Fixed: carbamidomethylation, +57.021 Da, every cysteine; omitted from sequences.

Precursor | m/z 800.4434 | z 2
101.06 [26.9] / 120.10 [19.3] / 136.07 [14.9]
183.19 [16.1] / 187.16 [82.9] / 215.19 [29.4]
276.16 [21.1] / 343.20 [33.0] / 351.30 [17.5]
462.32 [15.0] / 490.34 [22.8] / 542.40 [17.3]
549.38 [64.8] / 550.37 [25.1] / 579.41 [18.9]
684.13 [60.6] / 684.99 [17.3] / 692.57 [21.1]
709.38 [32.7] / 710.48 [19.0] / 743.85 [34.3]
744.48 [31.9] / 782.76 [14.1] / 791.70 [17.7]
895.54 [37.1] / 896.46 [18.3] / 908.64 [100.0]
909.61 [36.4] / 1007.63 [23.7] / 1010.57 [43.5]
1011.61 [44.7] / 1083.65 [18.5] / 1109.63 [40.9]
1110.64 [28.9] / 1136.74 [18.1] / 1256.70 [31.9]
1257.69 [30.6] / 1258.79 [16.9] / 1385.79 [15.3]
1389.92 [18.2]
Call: LPGPVEVPPLYGSFK - very likely
Mods: none
Formula: C78H118N16O20
Protein match: Transmembrane protein (TGME49_216720, A0A125YMF1)
Residues: 64-78
Stretches of unproven order: G3-V5, P8-K15
Peak labels:
120.10  immonium F
136.07  immonium Y
183.19  a2+
276.16  y2-H2O+
692.57  b7+
743.85  y14++
791.70  precursor-H2O++
908.64  y8+
909.61  y8+ isotope
1007.63  y9+
1136.74  y10+
1389.92  y13+

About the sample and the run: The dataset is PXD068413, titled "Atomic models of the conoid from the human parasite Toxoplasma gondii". Origin (species): Toxoplasma gondii. Peptides were produced with trypsin as the protease. The instrument used was Orbitrap Eclipse. Low-resolution MS/MS; allow 0.5 m/z on fragment masses.